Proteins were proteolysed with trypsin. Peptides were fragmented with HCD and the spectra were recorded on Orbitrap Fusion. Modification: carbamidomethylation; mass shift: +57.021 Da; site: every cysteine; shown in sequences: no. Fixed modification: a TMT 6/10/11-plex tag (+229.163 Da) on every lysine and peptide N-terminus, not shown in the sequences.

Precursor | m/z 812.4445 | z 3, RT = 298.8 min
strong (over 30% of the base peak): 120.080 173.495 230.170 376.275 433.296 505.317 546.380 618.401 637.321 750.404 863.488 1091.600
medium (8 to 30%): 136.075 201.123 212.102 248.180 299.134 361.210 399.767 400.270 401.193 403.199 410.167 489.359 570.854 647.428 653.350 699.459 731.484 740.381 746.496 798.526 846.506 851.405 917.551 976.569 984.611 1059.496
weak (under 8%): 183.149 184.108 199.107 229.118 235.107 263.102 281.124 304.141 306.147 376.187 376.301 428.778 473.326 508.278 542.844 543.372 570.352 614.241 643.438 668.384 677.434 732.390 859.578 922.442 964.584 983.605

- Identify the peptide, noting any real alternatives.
  MFEILLDPNSEADLLEK [almost certain, 99%]

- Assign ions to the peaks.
  120.080  immonium F
184.108  internal PN-CO
201.123  internal LD-CO
212.102  internal PN
229.118  internal LD
230.170  intact tag
281.124  internal PNS-H2O
299.134  internal PNS
361.210  b1+
376.275  y1+
505.317  y2+
508.278  b2+
614.241  internal PNSEAD
618.401  y3+
637.321  b3+
731.484  y4+
732.390  b4-H2O+
750.404  b4+
846.506  y5+
863.488  b5+
917.551  y6+
976.569  b6+
1091.600  b7+
Apparently also in the isolation window: ITVVGVGQVGMACAISILGK (3+), giving y2+ 433.296, b3+ 543.372, y3+ 546.380, b5+ 699.459, y5+ 746.496, b6+ 798.526, y6+ 859.578, b8+ 983.605